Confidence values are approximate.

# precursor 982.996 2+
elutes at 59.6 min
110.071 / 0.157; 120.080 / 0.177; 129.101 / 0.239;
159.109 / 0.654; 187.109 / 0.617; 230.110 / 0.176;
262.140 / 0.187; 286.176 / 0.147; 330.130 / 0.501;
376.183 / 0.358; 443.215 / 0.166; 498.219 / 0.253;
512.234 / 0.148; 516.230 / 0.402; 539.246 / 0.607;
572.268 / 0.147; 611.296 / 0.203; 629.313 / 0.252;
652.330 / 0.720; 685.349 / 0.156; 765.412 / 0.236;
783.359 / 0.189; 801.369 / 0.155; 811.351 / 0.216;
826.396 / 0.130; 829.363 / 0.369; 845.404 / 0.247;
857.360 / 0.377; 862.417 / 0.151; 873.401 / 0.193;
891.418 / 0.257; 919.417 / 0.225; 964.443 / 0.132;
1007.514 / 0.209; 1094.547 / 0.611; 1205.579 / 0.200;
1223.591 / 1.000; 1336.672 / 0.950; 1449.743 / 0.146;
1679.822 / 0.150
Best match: SVVDDIIESNQILYNDK
Match confidence: firm
Formula: C85H137N21O32
Theoretical neutral mass: 1963.9739 Da
Order taken from the database: S1-V2, N10-Q11, D16-K17
Identified fragments:
  262.14 y2 +DK
  376.18 y3 +N
  539.25 y4 +Y
  652.33 y5 +L
  765.41 y6 +I
  1007.51 y8 +NQ
  1094.55 y9 +S
  1223.59 y10 +E
  1336.67 y11 +I
  1679.82 y14 +DDI
  187.11 b2 +SV
  286.18 b3 +V
  516.23 b5 +DD
  629.31 b6 +I
  129.10 y1-H2O
  1205.58 y10-H2O
  498.22 b5-H2O
  330.13 int. VDD
  443.22 int. VDDI

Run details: Protease used: trypsin.